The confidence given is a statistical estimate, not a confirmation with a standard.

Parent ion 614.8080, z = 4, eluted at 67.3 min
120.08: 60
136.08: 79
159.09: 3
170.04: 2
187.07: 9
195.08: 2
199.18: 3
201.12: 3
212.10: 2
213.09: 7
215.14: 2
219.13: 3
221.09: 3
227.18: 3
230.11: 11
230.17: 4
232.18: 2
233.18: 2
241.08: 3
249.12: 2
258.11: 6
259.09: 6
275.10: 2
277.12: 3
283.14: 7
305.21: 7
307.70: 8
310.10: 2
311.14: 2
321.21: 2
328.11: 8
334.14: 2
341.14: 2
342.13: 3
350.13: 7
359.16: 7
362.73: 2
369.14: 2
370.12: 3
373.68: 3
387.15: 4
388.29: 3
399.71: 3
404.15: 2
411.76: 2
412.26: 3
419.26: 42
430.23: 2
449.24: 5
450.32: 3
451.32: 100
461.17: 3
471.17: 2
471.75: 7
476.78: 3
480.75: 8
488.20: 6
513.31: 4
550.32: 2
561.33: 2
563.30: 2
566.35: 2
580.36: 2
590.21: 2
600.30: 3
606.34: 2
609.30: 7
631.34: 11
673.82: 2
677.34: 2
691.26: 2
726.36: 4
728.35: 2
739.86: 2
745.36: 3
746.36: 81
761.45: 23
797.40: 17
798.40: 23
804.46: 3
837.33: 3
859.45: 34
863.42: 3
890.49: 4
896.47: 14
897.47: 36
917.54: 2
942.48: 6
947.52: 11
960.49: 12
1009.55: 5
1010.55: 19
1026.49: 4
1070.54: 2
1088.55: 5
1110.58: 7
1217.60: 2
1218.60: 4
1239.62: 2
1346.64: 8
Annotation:
* 451.32 = y(1) +K(tmtpro)
* 307.70 = y(2)^2 +Y
* 761.45 = y(3) +F
* 890.49 = y(4) +E
* 947.52 = y(5) +G
* 1110.58 = y(6) +Y
* 1239.62 = y(7) +E
* 419.26 = b(1) +(tmtpro)-N
* 631.34 = b(3) +PD
* 746.36 = b(4) +D
* 859.45 = b(5) +I
* 960.49 = b(6) +T
* 1088.55 = b(7) +Q
* 1217.60 = b(8) +E
* 1346.64 = b(9) +E
* 739.86 = y(9)-H2O^2
* 728.35 = b(4)-H2O
* 942.48 = b(6)-H2O
* 1070.54 = b(7)-H2O
* 187.07 = internal GE
* 212.10 = internal TQ-H2O
* 213.09 = internal PD
* 215.14 = internal IT
* 221.09 = internal YG
* 230.11 = internal TQ
* 241.08 = internal EE-H2O
* 249.12 = internal EF-CO
* 258.11 = internal QE
* 259.09 = internal EE
* 277.12 = internal EF
* 283.14 = internal FY-CO
* 311.14 = internal FY
* 328.11 = internal PDD
* 334.14 = internal GEF
* 341.14 = internal TQE-H2O
* 350.13 = internal EYG
* 359.16 = internal TQE
* 369.14 = internal QEE-H2O
* 387.15 = internal QEE
* 488.20 = internal TQEE
* 120.08 = imm(F)
* 136.08 = imm(Y)
* 305.21 = intact tag
* 1218.60 = b(8)+i
Leading candidate: (tmtpro)-NPDDITQEEYGEFYK(tmtpro)
Estimated confidence: confident
Mods: a TMTpro tag on the N-terminus and a TMTpro tag on K15; Molecular formula: C98[13C]14H164N20[15N]4O37; Explained intensity: 70%; Backbone bonds with an ion: 13 of 14; Source protein: Heat shock protein HSP 90-beta (Hsp90ab1, P11499); Residues: 292-306; Observed mass: 2455.203 Da

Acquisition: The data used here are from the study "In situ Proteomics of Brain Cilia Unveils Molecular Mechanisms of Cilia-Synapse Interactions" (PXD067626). Sample origin: Mus musculus. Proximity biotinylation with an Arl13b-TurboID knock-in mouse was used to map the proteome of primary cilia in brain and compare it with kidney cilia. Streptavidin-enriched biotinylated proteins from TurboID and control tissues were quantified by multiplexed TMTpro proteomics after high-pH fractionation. Experimental condition: extract: streptavidin-enriched biotinylated proteins; fraction: fraction 3. Digest: trypsin. Ions fragmented via HCD.